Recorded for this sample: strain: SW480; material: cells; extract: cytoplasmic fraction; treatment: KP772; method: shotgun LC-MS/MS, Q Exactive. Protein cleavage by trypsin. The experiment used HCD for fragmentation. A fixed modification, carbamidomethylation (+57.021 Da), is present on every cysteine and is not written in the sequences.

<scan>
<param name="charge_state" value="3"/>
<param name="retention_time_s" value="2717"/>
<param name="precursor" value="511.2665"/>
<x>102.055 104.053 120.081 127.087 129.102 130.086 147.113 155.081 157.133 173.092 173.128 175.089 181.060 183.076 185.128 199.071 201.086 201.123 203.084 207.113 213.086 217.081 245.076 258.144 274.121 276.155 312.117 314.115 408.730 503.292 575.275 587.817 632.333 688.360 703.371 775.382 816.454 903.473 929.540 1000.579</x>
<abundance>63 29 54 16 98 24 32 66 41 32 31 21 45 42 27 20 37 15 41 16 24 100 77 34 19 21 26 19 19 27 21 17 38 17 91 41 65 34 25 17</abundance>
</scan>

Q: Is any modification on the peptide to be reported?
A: No.

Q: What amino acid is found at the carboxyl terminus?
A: Lysine (K).

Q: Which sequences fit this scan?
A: DELASLKEQLEEK
Reliability: confident, 98%

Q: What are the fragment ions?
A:
102.06	immonium E
129.10	y1-H2O
130.09	y1-NH3
147.11	y1
217.08	a2
245.08	b2
258.14	y2-H2O
276.16	y2
587.82	y10^2+
775.38	y6
903.47	y7
Probable co-eluting peptide: EAEAMALLAEAERK [z=3] - b2 201.09, y4 503.29, y5 632.33, y6 703.37, y7 816.45, y8 929.54, y9 1000.58